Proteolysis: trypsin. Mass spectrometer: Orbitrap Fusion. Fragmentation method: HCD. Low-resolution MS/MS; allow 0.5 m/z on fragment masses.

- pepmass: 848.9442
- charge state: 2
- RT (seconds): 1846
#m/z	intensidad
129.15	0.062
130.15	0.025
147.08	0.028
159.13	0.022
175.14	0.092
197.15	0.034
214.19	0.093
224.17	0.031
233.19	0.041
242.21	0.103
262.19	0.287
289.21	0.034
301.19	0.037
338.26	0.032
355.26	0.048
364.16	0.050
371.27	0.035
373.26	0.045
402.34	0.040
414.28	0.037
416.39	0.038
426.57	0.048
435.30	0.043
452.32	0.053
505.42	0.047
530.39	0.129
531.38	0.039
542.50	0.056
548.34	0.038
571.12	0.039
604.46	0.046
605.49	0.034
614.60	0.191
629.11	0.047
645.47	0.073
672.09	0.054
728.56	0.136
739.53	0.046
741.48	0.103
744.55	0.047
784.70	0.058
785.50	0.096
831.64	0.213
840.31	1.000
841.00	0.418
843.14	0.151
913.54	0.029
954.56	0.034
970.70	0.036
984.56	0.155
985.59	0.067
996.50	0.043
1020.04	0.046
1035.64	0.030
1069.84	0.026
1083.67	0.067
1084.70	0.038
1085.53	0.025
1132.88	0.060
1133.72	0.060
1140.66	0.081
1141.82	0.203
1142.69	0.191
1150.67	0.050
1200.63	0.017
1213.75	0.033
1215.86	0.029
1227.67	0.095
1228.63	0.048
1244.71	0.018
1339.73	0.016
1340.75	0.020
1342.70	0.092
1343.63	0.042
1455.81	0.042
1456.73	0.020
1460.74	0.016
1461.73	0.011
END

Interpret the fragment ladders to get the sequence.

With m/z 848.9442 and charge 2+, the precursor has a neutral mass of 1695.874 Da.

y series, C-terminal residue first, counted from water plus a proton (19.018):
y1 175.14: +156.12 = R
y2 289.21: +114.07 = N
y3 402.34: +113.13 = L/I
y4 530.39: +128.05 = K/Q
y5 645.47: +115.08 = D
y6 744.55: +99.08 = V
y8 984.56: +240.01 = a gap that could be C + H
y9 1083.67: +99.11 = V
y10 1140.66: +56.99 = G
y11 1227.67: +87.01 = S
y12 1342.70: +115.03 = D
y13 1455.81: +113.11 = L/I
Subtract the last y ion from the whole peptide (MH+): 241.07 = a gap that could be K/Q + L/I

b series, read from the N-terminus, starting from a proton (1.007):
b2 242.21: +241.20 = a gap that could be K/Q + L/I
b3 355.26: +113.05 = L/I

Sequence with mass gaps: <241.20>LDSGV<240.01>VD(K/Q)LNR. Leu and Ile weigh the same, so both are written L.

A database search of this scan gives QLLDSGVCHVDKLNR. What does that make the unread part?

QL accounts for the 241.20 gap (calc. 241.143).
CH accounts for the 240.01 gap (calc. 240.068).
Whole peptide: calculated 1695.873 Da, measured 1695.874.

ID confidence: near certain
Ions assigned: 175.14: y1 | 214.19: a2 | 224.17: b2-H2O | 242.21: b2 | 289.21: y2 | 338.26: b3-NH3 | 355.26: b3 | 402.34: y3 | 452.32: b4-H2O | 530.39: y4 | 531.38: y4 iso1 | 542.50: y9 2+ | 614.60: y11 2+ | 645.47: y5 | 728.56: y13 2+ | 744.55: y6 | 840.31: precursor-H2O 2+ | 984.56: y8 | 985.59: y8 iso1 | 1035.64: b10-NH3 | 1083.67: y9 | 1084.70: y9 iso1 | 1140.66: y10 | 1150.67: b11-NH3 | 1227.67: y11 | 1228.63: y11 iso1 | 1342.70: y12 | 1343.63: y12 iso1 | 1455.81: y13 | 1456.73: y13 iso1